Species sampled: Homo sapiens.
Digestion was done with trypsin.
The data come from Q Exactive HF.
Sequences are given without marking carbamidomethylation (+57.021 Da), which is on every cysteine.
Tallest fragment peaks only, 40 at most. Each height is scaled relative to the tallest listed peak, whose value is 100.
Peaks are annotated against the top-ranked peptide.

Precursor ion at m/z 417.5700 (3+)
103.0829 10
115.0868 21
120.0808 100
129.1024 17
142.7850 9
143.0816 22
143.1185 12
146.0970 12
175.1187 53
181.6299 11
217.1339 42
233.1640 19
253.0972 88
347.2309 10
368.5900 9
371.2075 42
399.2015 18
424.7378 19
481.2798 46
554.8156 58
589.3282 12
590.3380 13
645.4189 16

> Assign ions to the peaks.
175.1187 y(1) +R
424.7378 y(7)++
481.2798 y(8)++ +L
554.8156 y(9)++ +F
590.3380 y(10)++ +A
143.0816 b(2) +AA
115.0868 a(2)
120.0808 immonium F

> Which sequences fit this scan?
{"AAFLTGRYPVR": "98%"}